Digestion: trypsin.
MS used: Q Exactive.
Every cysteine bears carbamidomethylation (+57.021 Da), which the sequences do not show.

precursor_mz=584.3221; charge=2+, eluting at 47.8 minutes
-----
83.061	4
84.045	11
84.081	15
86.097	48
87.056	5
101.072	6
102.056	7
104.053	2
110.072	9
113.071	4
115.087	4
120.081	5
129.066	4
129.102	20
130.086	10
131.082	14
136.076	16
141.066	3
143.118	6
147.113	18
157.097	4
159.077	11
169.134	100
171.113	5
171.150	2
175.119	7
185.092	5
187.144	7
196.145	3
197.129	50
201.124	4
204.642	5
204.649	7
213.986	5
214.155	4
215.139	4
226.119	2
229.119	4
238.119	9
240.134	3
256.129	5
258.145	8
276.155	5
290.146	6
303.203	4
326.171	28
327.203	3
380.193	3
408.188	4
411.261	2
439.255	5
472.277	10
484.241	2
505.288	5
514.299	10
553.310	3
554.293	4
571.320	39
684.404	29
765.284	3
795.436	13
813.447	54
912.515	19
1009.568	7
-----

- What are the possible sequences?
  ASPVELGPNGVK (confidence 0.99)

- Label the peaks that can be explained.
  {"84.045": "imm. E-18", "84.081": "imm. K-17", "86.097": "imm. L/I", "87.056": "imm. N", "102.056": "imm. E", "129.102": "y1-18", "130.086": "y1-17", "131.082": "a2", "141.066": "b2-18", "143.118": "int. LG-28", "147.113": "y1", "157.097": "int. GV", "159.077": "b2", "169.134": "int. PV-28", "171.113": "int. LG", "185.092": "int. SP", "197.129": "int. PV", "201.124": "int. VE-28", "229.119": "int. VE", "238.119": "b3-18", "256.129": "b3", "303.203": "y3", "326.171": "int. PVE", "439.255": "int. PVEL", "484.241": "b5", "505.288": "y10^2", "514.299": "y5", "554.293": "y6-17", "571.320": "y6", "684.404": "y7", "795.436": "y8-18", "813.447": "y8", "912.515": "y9", "1009.568": "y10"}

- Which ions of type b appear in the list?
  b2, b3 and b5.

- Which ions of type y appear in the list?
  y1, y3, y5, y6, y7, y8, y9 and y10.

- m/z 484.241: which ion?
  The peak at m/z 484.241 is b5: the first 5 residues (ASPVE), charge 1+.